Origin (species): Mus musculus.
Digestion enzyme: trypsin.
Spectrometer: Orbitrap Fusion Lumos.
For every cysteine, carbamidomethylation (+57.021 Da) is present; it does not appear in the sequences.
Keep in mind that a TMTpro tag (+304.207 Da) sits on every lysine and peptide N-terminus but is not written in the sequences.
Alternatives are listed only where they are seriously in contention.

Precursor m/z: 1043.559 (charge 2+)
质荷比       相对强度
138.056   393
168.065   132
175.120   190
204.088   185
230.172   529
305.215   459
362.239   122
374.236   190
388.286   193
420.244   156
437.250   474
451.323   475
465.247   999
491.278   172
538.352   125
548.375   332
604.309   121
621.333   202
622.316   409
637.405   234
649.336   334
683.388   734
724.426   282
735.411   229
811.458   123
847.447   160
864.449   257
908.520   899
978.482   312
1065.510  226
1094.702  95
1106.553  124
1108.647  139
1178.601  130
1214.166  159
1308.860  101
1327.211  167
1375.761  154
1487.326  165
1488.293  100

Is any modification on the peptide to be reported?
Modifications to report: none.

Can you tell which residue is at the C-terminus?
Lysine [K].

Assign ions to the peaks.
305.215: cleaved tag, 437.250: a1, 451.323: y1, 465.247: b1, 621.333: a3, 637.405: y2, 649.336: b3, 724.426: y3, 811.458: y4, 847.447: b5, 908.520: y5, 978.482: b6, 1065.510: b7, 1108.647: y7, 1178.601: b8

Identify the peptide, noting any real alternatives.
#1 CPSPTMSLPSSWK (confidence 99%)

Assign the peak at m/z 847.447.
m/z 847.447, ion b5, the first 5 residues (CPSPT), charge 1+.